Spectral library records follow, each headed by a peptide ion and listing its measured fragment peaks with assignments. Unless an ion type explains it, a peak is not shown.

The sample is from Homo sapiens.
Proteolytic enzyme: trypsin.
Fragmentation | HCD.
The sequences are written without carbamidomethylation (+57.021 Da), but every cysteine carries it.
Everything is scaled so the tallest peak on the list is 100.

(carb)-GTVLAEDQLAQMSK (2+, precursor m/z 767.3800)
129.102 | 72 = y1-H2O
130.086 | 23 = y1-NH3
147.113 | 34 = y1
184.071 | 38 = b2-H2O
200.103 | 12 = internal AQ
202.082 | 53 = b2
234.145 | 28 = y2
244.092 | 13 = internal DQ
273.155 | 19 = a3
283.139 | 96 = b3-H2O
301.151 | 100 = b3
365.183 | 26 = y3
396.223 | 18 = b4-H2O
414.233 | 36 = b4
476.219 | 15 = y4-NH3
493.242 | 15 = y4
564.283 | 23 = y5
1049.478 | 13 = y9
1120.543 | 21 = y10
1233.600 | 16 = y11
Posterior probability: 99%